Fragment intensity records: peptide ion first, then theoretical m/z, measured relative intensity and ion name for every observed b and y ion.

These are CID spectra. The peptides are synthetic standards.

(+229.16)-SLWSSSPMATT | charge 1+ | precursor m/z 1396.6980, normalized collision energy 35
430.29|20.0 [b(2)]; 520.24|2.2 [y(5)]; 616.37|42.2 [b(3)]; 703.40|35.5 [b(4)]; 790.43|35.5 [b(5)]; 877.46|100.0 [b(6)]; 967.42|4.4 [y(9)]; 1080.50|2.2 [y(10)]
1105.55|26.7 [b(8)]; 1176.59|40.0 [b(9)]; 1277.64|28.9 [b(10)]

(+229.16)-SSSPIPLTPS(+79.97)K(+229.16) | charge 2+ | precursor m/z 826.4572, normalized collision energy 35
317.20|3.0 [b(1)]; 376.28|22.0 [y(1)]; 404.23|5.0 [b(2)]; 427.73|1.0 [y(5)++]; 491.27|20.0 [b(3)]; 543.27|15.0 [y(2)]; 588.32|3.0 [b(4)]; 640.33|24.0 [y(3)]
701.40|100.0 [b(5)]; 741.37|9.0 [y(4)]; 798.46|6.0 [b(6)]; 854.46|18.0 [y(5)]; 911.54|23.0 [b(7)]; 951.51|32.0 [y(6)]; 1012.59|78.0 [b(8)]; 1064.60|7.0 [y(7)]
1109.64|2.0 [b(9)]; 1161.65|10.0 [y(8)]; 1248.68|2.0 [y(9)]; 1276.64|2.0 [b(10)]

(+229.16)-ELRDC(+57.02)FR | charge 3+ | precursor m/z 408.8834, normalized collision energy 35
175.12|6.0 [y(1)]; 314.70|6.0 [b(3)++]; 322.19|4.0 [y(2)]; 359.21|38.0 [b(1)]; 372.22|19.0 [b(4)++]; 377.18|2.0 [y(5)++]; 433.72|100.0 [y(6)++]; 452.23|6.0 [b(5)++]
472.30|6.0 [b(2)]; 482.22|12.0 [y(3)]; 525.77|11.0 [b(6)++]; 597.24|9.0 [y(4)]

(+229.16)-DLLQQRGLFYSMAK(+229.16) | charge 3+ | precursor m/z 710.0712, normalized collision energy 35
345.20|97.1 [b(1)]; 376.28|41.2 [y(1)]; 447.31|23.5 [y(2)]; 458.28|20.6 [b(2)]; 492.30|73.5 [b(6)++]; 520.81|11.8 [b(7)++]; 571.37|17.7 [b(3)]; 577.35|17.7 [b(8)++]
578.35|26.5 [y(3)]; 651.37|32.3 [y(9)++]; 665.39|58.8 [y(4)]; 699.42|29.4 [b(4)]; 732.41|11.8 [b(10)++]; 775.93|32.3 [b(11)++]; 779.42|14.7 [y(11)++]; 827.48|26.5 [b(5)]
828.45|35.3 [y(5)]; 835.97|29.4 [y(12)++]; 841.45|14.7 [b(12)++]; 876.97|23.5 [b(13)++]; 892.51|100.0 [y(13)++]; 975.52|20.6 [y(6)]; 983.58|5.9 [b(6)]; 1088.60|5.9 [y(7)]
1145.62|17.7 [y(8)]; 1301.72|2.9 [y(9)]; 1463.82|2.9 [b(10)]

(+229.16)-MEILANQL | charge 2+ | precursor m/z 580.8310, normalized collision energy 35
260.16|16.1 [y(2)]; 374.20|35.5 [y(3)]; 445.24|25.8 [y(4)]; 490.25|9.7 [b(2)]; 558.32|41.9 [y(5)]; 603.34|41.9 [b(3)]; 671.41|6.5 [y(6)]; 716.42|100.0 [b(4)]
787.46|100.0 [b(5)]; 901.50|38.7 [b(6)]

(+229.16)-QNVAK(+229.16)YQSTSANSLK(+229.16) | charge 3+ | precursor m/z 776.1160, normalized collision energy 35
358.23|3.0 [b(1)]; 376.28|8.0 [y(1)]; 472.27|4.0 [b(2)]; 489.36|5.0 [y(2)]; 500.32|8.0 [b(5)++]; 571.34|5.0 [b(3)]; 576.39|6.0 [y(3)]; 581.85|8.0 [b(6)++]
582.82|1.0 [y(9)++]; 642.38|4.0 [b(4)]; 645.88|16.0 [b(7)++]; 689.40|11.0 [b(8)++]; 690.43|11.0 [y(4)]; 739.92|100.0 [b(9)++]; 761.47|11.0 [y(5)]; 783.44|6.0 [b(10)++]
818.96|5.0 [b(11)++]; 842.99|6.0 [y(11)++]; 848.50|9.0 [y(6)]; 875.98|10.0 [b(12)++]; 878.50|11.0 [y(12)++]; 919.49|10.0 [b(13)++]; 928.04|4.0 [y(13)++]; 949.55|5.0 [y(7)]
976.04|4.0 [b(14)++]; 985.06|15.0 [y(14)++]; 999.64|2.0 [b(5)]; 1036.58|8.0 [y(8)]; 1162.70|1.0 [b(6)]; 1164.64|3.0 [y(9)]; 1327.71|3.0 [y(10)]

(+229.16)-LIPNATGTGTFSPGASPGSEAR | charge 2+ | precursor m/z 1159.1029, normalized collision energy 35
343.25|14.0 [b(1)]; 456.34|43.0 [b(2)]; 519.25|2.0 [y(5)]; 616.30|12.0 [y(6)]; 667.43|4.0 [b(4)]; 703.34|8.0 [y(7)]; 738.47|6.0 [b(5)]; 774.37|2.0 [y(8)]
831.40|3.0 [y(9)]; 839.52|5.0 [b(6)]; 896.54|3.0 [b(7)]; 928.45|32.0 [y(10)]; 931.44|8.0 [y(20)++]; 987.98|4.0 [y(21)++]; 997.59|6.0 [b(8)]; 1015.48|13.0 [y(11)]
1054.61|3.0 [b(9)]; 1162.55|2.0 [y(12)]; 1263.60|3.0 [y(13)]; 1302.73|8.0 [b(11)]; 1320.62|9.0 [y(14)]; 1389.76|16.0 [b(12)]; 1421.67|5.0 [y(15)]; 1478.69|14.0 [y(16)]
1579.73|12.0 [y(17)]; 1614.87|5.0 [b(15)]; 1650.77|5.0 [y(18)]; 1701.90|8.0 [b(16)]; 1764.81|3.0 [y(19)]; 1861.87|100.0 [y(20)]; 1974.95|8.0 [y(21)]

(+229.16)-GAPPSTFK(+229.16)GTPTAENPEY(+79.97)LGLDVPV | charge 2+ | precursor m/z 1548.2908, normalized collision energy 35
740.41|2.0 [b(6)]; 800.96|2.0 [b(12)++]; 836.48|3.0 [b(13)++]; 887.48|4.0 [b(7)]; 958.02|10.0 [b(15)++]; 1071.07|9.0 [b(17)++]; 1181.55|5.0 [y(10)]; 1192.58|24.0 [b(18)++]
1244.74|12.0 [b(8)]; 1249.12|38.0 [b(19)++]; 1277.64|11.0 [b(20)++]; 1295.59|1.0 [y(11)]; 1301.76|10.0 [b(9)]; 1321.15|5.0 [y(22)++]; 1334.18|22.0 [b(21)++]; 1369.68|11.0 [y(23)++]
1391.69|95.0 [b(22)++]; 1402.81|28.0 [b(10)]; 1424.63|2.0 [y(12)]; 1441.22|100.0 [b(23)++]; 1489.75|5.0 [b(24)++]; 1495.67|2.0 [y(13)]; 1499.86|26.0 [b(11)]; 1600.91|3.0 [b(12)]
1671.95|4.0 [b(13)]; 1693.77|2.0 [y(15)]; 1800.99|15.0 [b(14)]; 1851.84|1.0 [y(17)]; 1915.03|9.0 [b(15)]